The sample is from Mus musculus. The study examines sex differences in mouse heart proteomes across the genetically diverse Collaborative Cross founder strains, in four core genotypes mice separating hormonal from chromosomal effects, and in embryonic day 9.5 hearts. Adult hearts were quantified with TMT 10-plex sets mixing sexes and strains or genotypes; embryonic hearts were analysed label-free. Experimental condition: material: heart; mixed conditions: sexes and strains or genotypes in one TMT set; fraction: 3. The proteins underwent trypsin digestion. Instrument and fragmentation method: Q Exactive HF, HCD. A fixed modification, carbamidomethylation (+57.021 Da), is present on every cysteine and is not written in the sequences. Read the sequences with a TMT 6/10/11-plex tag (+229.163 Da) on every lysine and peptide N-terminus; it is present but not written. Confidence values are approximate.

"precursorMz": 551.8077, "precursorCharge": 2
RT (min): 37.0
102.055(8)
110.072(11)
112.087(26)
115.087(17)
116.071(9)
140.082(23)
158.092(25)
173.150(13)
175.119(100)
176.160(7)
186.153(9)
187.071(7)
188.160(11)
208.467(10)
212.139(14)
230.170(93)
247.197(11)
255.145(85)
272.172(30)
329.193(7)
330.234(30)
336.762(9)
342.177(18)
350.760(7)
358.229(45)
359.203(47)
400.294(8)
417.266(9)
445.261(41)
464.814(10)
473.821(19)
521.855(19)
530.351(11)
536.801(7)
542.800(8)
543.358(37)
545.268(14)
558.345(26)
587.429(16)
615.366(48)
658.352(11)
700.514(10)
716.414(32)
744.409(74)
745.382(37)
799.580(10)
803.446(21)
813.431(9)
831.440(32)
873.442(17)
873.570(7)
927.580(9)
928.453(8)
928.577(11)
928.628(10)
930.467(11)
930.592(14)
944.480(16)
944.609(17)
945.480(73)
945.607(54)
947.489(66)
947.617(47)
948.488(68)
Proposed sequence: QSLGESPR
Confidence: confident
Chemical formula: C43[13C]4H80N13[15N]O16
Monoisotopic mass: 1101.5981 Da
Precursor error: +2.5 ppm
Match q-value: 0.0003
Source protein: Actin-binding LIM protein 1 (Ablim1, Q8K4G5)
Protein's organism: Mus musculus
Observed mass: 1101.601 Da
Peaks accounted for: 102.055 -> imm. E | 112.087 -> imm. R-NH3 | 158.092 -> y1-NH3 | 175.119 -> y1 | 187.071 -> int(GE) | 230.170 -> intact tag | 255.145 -> y2-NH3 | 272.172 -> y2 | 330.234 -> a1 | 342.177 -> y3-NH3 | 358.229 -> b1 | 359.203 -> y3 | 417.266 -> a2 | 445.261 -> b2 | 530.351 -> a3 | 542.800 -> parent-H2O 2+ | 545.268 -> y5 | 558.345 -> b3 | 615.366 -> b4 | 658.352 -> y6 | 716.414 -> a5 | 744.409 -> b5 | 745.382 -> y7 | 803.446 -> a6 | 813.431 -> b6-H2O | 831.440 -> b6